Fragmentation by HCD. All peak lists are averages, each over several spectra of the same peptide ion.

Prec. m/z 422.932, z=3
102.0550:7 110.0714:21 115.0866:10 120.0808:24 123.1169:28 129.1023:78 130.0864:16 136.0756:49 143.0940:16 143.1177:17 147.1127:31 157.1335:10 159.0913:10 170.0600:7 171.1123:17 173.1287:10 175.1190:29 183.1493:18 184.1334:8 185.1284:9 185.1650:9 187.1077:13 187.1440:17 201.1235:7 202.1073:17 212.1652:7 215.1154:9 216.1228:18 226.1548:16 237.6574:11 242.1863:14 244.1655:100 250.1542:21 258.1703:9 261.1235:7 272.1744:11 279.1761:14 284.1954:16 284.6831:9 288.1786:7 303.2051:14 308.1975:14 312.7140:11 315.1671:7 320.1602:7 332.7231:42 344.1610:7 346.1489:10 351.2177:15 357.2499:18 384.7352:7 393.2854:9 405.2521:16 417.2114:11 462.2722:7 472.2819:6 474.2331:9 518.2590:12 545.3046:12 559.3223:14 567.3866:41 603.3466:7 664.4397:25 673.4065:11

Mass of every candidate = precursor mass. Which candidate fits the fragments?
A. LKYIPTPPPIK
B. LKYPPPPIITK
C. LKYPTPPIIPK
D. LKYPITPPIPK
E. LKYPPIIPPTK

Pick C, LKYPTPPIIPK.

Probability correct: 0.99
What each peak is:
* 129.10 = y1-H2O
* 130.09 = y1-NH3
* 136.08 = imm Y
* 147.11 = y1
* 226.15 = y2-H2O
* 242.19 = b2
* 244.17 = y2
* 284.20 = y5(2+)
* 308.20 = internal PPI
* 332.72 = y6(2+)
* 357.25 = y3
* 405.25 = b3
* 567.39 = y5
* 603.35 = b5
* 664.44 = y6